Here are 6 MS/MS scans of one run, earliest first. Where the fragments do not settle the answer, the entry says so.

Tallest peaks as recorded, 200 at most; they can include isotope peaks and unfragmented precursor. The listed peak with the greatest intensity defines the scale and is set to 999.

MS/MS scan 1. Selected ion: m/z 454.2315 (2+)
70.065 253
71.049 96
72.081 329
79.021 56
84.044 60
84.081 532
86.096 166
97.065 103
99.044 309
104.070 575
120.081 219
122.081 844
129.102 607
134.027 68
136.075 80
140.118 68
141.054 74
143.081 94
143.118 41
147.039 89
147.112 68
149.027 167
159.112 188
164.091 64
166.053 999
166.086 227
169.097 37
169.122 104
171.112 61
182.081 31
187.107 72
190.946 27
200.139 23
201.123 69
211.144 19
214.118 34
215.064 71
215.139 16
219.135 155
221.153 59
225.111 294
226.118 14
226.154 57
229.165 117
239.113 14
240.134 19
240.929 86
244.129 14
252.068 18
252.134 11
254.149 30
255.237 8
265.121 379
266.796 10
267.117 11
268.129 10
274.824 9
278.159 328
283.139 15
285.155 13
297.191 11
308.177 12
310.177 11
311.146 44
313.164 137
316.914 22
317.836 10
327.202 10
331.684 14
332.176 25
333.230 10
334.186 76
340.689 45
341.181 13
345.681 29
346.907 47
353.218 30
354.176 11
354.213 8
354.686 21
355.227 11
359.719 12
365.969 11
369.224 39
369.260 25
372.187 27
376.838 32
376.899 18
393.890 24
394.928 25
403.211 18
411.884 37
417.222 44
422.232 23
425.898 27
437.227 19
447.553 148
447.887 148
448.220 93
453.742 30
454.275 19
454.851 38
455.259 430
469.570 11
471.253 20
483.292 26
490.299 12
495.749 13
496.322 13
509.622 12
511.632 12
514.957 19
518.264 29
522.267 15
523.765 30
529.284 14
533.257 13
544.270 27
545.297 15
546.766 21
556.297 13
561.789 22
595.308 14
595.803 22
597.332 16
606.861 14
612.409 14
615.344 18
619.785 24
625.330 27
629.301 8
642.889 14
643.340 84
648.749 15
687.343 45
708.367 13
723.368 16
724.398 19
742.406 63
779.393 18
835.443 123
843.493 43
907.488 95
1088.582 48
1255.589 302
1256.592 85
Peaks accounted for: 166.053 y1 | 265.121 y2 | 518.264 y5 | 244.129 b5^2+ | 544.270 b6 | 643.340 b7 | 742.406 b8 | 201.123 y2-CH4SO | 285.155 b3-H2O | 372.187 b4-H2O | 625.330 b7-H2O | 724.398 b8-H2O | 615.344 a7 | 422.232 precursor-CH4SO^2+ | 254.149 internal PGV | 341.181 internal SPGV | 353.218 internal PGVV | 70.065 imm P | 72.081 imm V | 84.081 imm K-NH3
Best hit: KSSSPGVVM(ox) - 80%
Neutral mass: 906.448 Da

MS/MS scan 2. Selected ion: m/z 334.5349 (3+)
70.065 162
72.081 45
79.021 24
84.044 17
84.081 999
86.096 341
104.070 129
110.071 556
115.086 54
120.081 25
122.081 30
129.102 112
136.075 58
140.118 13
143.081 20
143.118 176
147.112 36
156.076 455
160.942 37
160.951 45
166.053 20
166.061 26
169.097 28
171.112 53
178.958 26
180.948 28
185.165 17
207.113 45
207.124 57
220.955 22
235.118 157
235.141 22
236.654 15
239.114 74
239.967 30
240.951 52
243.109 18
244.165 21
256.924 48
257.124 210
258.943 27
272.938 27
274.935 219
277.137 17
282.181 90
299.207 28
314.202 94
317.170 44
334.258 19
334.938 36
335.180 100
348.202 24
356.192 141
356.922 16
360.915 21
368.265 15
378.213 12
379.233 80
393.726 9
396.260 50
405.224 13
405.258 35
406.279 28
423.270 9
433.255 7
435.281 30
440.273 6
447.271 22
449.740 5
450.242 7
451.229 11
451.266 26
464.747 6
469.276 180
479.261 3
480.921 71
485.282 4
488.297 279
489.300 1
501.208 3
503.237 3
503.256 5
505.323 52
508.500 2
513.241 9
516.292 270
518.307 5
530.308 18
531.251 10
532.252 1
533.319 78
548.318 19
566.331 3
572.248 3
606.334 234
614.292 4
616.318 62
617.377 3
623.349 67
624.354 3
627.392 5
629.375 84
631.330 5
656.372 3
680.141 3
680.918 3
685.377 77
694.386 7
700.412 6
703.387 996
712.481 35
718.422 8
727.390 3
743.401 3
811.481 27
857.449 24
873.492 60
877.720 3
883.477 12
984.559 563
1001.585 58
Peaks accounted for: 156.076 y1 | 257.124 y2 | 356.192 y3 | 469.276 y4 | 235.141 y4^2+ | 606.334 y5 | 703.387 y6 | 873.492 y8 | 299.207 b3 | 396.260 b4 | 533.319 b5 | 239.114 y2-H2O | 451.266 y4-H2O | 685.377 y6-H2O | 169.097 b2-NH3 | 282.181 b3-NH3 | 379.233 b4-NH3 | 516.292 b5-NH3 | 629.375 b6-NH3 | 368.265 a4 | 505.323 a5 | 1001.585 precursor | 143.118 internal GI-CO | 171.112 internal GI | 207.124 internal PH-CO | 235.118 internal PH | 348.202 internal IPH | 405.224 internal GIPH | 447.271 internal PHLV | 548.318 internal PHLVT | 70.065 imm P | 72.081 imm V | 84.081 imm K-NH3 | 86.096 imm L/I | 110.071 imm H
Best hit: KGIPHLVTH - 99%
PTMs: none
Monoisotopic mass: 1000.5818 Da
Precursor error: +1.1 ppm
Share of listed intensity explained: 66%
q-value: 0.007
Neutral mass: 1000.583 Da

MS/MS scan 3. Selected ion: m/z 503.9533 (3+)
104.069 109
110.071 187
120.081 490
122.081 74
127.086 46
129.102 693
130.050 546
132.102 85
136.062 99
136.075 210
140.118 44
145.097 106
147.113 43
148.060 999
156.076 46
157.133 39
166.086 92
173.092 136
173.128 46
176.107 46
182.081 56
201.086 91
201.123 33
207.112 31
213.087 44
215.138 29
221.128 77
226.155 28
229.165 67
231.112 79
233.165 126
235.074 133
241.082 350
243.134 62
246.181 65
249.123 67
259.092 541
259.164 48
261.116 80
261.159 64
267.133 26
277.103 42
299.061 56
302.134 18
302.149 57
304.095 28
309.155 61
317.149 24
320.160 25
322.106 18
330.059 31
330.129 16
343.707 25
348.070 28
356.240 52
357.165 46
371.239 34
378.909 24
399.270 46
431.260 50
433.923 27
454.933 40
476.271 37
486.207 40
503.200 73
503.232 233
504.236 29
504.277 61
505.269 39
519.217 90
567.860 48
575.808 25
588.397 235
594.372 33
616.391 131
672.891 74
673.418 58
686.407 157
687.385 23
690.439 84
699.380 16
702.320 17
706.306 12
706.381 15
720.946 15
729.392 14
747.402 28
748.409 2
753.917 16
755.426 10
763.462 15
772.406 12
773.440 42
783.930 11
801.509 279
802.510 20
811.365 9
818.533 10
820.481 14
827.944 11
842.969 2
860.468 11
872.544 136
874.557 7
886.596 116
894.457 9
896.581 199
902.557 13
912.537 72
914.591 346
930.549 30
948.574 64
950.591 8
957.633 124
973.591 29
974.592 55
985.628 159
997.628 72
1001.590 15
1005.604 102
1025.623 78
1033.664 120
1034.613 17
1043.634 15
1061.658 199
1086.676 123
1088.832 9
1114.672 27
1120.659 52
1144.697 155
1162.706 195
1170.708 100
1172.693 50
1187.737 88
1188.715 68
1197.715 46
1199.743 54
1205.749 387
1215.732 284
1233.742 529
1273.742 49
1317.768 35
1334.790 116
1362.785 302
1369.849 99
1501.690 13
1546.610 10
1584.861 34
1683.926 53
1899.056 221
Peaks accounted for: 148.060 y1 | 277.103 y2 | 894.457 y8 | 356.240 b3 | 616.391 b5 | 673.418 b6 | 801.509 b7 | 914.591 b8 | 1061.658 b9 | 1162.706 b10 | 1233.742 b11 | 1362.785 b12 | 130.050 y1-H2O | 259.092 y2-H2O | 330.129 y3-H2O | 896.581 b8-H2O | 1144.697 b10-H2O | 1215.732 b11-H2O | 672.891 b12-H2O^2+ | 588.397 a5 | 886.596 a8 | 1033.664 a9 | 1205.749 a11 | 1334.790 a12 | 755.426 precursor^2+ | 145.097 internal TA-CO | 173.092 internal TA | 201.086 internal AE | 221.128 internal FT-CO | 231.112 internal FT-H2O | 233.165 internal FI-CO | 249.123 internal FT | 261.159 internal FI | 302.134 internal TAE | 302.149 internal FTA-H2O | 320.160 internal FTA | 120.081 imm F | 802.510 b7 isotope
Best hit: AKRFIGKIFTAEE - 99%
PTMs: none
Monoisotopic mass: 1508.8351 Da
Precursor error: +2.0 ppm
Share of listed intensity explained: 52%
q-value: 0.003
Neutral mass: 1508.838 Da

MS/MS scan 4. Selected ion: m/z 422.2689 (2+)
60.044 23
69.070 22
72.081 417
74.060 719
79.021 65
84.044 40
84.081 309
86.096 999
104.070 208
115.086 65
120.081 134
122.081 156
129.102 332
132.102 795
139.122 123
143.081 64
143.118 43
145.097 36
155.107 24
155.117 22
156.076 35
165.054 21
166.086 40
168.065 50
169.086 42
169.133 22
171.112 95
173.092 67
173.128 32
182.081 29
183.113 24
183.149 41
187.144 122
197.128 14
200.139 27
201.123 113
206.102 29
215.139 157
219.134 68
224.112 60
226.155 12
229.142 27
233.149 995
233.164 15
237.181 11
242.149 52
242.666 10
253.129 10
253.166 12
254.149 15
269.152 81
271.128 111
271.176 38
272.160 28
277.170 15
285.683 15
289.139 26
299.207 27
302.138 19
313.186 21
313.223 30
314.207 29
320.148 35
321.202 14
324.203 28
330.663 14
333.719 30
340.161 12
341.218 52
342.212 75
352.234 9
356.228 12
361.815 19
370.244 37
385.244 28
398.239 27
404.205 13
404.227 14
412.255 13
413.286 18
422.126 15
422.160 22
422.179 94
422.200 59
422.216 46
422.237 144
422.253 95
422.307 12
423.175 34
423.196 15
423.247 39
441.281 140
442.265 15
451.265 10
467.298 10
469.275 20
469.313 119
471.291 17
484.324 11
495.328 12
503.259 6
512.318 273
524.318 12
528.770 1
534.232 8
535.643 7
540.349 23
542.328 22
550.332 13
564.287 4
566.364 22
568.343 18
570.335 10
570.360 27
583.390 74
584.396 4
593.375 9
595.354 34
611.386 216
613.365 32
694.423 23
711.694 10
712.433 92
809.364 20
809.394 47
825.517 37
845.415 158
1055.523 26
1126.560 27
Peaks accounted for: 132.102 y1 | 233.149 y2 | 143.081 b2 | 271.176 b3 | 342.212 b4 | 441.281 b5 | 512.318 b6 | 611.386 b7 | 712.433 b8 | 215.139 y2-H2O | 314.207 y3-H2O | 385.244 y4-H2O | 253.166 b3-H2O | 254.149 b3-NH3 | 324.203 b4-H2O | 593.375 b7-H2O | 694.423 b8-H2O | 115.086 a2 | 413.286 a5 | 484.324 a6 | 583.390 a7 | 143.118 internal AV-CO | 171.112 internal AV | 173.128 internal VT-CO | 183.113 internal VT-H2O | 200.139 internal AK | 201.123 internal VT | 242.149 internal AVA | 272.160 internal AVT | 299.207 internal KAV | 341.218 internal AVAV | 370.244 internal AKAV | 72.081 imm V | 74.060 imm T | 84.081 imm K-NH3 | 86.096 imm L/I | 584.396 a7 isotope
Best hit: AAKAVAVTL - 98%
PTMs: none
Monoisotopic mass: 842.5226 Da
Precursor error: +0.8 ppm
Share of listed intensity explained: 62%
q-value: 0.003
Neutral mass: 842.523 Da

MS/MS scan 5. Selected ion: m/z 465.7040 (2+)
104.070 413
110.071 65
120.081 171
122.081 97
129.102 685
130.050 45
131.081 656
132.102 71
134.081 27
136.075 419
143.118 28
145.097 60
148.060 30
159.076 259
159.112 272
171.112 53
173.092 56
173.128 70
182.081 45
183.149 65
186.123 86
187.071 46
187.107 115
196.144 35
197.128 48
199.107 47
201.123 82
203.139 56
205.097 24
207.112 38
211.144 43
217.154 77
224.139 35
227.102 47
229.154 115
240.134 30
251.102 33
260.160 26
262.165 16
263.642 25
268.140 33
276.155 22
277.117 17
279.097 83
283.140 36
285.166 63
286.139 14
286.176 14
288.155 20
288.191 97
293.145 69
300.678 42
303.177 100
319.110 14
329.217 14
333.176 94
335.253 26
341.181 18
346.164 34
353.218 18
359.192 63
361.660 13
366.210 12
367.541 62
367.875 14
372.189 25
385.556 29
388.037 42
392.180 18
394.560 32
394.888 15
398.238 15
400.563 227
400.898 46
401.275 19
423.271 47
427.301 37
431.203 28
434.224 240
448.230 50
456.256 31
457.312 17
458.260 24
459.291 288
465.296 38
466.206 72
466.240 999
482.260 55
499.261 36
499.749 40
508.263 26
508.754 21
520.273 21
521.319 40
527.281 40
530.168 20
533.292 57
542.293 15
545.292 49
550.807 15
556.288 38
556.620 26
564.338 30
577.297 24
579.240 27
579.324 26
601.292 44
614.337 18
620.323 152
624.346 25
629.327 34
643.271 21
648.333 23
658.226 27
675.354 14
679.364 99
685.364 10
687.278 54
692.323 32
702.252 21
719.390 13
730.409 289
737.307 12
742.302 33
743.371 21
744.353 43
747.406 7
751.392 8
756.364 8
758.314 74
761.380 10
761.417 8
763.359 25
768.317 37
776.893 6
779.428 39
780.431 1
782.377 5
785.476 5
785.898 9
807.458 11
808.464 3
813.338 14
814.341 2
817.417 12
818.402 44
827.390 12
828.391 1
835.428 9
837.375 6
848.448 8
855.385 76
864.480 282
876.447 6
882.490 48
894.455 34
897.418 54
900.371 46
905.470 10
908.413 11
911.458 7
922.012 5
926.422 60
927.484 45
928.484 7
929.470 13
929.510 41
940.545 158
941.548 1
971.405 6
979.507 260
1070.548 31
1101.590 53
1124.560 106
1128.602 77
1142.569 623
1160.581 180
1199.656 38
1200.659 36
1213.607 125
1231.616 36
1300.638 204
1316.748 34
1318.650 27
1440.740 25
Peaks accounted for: none made
Best hit: none found
Neutral mass: 929.393 Da

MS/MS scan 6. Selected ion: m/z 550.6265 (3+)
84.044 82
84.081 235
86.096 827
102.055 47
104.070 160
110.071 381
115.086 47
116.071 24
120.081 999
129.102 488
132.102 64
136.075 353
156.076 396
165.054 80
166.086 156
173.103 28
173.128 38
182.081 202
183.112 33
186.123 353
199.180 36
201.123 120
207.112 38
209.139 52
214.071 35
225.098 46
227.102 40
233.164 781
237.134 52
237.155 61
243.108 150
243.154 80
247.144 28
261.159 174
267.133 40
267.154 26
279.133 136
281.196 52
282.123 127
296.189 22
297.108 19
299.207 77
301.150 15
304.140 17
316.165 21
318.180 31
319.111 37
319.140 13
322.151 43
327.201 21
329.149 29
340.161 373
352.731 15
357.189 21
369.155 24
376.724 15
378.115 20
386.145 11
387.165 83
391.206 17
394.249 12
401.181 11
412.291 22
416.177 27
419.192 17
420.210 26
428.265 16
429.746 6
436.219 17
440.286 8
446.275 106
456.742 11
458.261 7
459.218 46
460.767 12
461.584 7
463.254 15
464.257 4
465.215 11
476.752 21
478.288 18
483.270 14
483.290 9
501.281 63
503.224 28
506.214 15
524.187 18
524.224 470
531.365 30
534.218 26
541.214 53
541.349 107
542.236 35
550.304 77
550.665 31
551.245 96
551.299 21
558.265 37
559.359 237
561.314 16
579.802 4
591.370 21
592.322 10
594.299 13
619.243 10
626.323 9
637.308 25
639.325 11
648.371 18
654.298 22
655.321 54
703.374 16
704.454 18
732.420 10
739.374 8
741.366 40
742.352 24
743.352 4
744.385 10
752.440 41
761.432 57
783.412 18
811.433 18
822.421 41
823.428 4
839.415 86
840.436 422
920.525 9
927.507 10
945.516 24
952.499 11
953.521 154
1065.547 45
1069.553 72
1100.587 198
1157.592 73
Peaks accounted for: none made
Best hit: not identified
Neutral mass: 1648.858 Da

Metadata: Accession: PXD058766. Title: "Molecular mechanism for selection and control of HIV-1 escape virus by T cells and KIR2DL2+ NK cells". Species listed for the study: Homo sapiens and Human immunodeficiency virus 1. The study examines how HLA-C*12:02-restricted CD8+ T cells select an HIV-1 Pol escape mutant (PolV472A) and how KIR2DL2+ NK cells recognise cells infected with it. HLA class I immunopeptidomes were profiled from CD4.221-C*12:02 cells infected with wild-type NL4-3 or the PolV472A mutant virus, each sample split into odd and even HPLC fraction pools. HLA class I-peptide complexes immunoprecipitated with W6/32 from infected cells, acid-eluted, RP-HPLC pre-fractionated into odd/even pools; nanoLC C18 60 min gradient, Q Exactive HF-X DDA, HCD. Recorded for this sample: strain: CD4.221-C*12:02; material: B lymphoblastoid cells; treatment: HIV-1 NL4-3 infection; genotype: virus wild type; time: 3 days post infection; extract: HLA class I peptides (W6/32 immunoprecipitation); fraction: odd fraction pool. Which protease was used? None; the peptides were measured undigested.